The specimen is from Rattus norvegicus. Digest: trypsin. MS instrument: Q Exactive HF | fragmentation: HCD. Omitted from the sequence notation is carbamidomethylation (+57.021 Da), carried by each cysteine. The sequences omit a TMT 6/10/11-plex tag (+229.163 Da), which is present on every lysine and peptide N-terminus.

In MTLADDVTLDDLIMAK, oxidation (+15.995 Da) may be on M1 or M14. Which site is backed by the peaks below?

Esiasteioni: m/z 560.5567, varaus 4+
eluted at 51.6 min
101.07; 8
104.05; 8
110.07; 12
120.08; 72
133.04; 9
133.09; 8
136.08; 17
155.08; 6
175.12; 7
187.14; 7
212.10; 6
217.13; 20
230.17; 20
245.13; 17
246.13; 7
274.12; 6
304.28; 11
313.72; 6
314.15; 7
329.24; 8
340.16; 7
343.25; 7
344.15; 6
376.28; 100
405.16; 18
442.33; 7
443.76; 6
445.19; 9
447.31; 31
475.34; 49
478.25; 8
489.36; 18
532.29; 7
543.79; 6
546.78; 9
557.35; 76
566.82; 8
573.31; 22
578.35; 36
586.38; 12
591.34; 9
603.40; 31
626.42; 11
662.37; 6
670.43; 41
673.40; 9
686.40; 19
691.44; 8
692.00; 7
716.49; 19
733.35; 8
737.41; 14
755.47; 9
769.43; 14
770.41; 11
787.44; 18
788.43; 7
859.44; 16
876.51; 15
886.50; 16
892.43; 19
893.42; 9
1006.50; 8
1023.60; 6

Fits M1, not M14: y(3) at 578.35, b(3) at 591.34 and b(6) at 892.43. With the modification at M1, the peptide reads M(ox)TLADDVTLDDLIMAK.

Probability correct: 99%
Peak identities: 376.28: y(1); 578.35: y(3); 447.31: y(2); 230.17: tag ion; 892.43: b(6); 445.19: int TLDD; 591.34: b(3); 691.44: y(4); 478.25: b(2); 104.05: Imm-M; 662.37: b(4); 344.15: int LDD
Probable second peptide in the scan: VIDLPGGGAVFVMEHLK/4 at m/z 560.83, with 489.36: y(2); 557.35: b(3); 626.42: y(3); 670.43: b(4); 886.50: y(5)